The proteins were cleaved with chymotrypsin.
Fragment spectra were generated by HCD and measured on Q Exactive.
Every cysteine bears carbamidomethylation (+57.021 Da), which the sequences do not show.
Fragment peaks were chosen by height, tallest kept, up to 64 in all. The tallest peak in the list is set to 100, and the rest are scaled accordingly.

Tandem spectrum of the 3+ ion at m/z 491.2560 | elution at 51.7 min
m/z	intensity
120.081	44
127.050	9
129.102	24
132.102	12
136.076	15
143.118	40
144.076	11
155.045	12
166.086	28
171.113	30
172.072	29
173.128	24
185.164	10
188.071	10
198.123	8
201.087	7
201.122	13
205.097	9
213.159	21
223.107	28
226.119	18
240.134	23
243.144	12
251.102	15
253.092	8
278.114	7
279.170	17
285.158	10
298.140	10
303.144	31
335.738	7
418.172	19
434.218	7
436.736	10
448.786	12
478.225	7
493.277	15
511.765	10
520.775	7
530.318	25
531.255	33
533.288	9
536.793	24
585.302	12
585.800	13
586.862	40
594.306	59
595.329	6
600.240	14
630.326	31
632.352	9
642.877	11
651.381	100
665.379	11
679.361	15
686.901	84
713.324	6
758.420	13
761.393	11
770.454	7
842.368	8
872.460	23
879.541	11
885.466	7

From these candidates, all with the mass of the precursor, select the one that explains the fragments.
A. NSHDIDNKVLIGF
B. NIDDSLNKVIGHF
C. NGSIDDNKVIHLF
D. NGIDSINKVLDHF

NGIDSINKVLDHF, option D. The number of matched b and y ions is 3 for A, 4 for B, 5 for C and 14 for D.

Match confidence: high, 99%
Assignments:
ion	m/z
y10++	594.31
immonium F	120.08
y4	531.26
y5	630.33
y2	303.14
b2	172.07
y1	166.09
y9++	536.79
y7	872.46
y3	418.17
y8++	493.28
y12++	679.36
y6	758.42
b2-NH3	155.05
a2	144.08
b3	285.16
y7++	436.74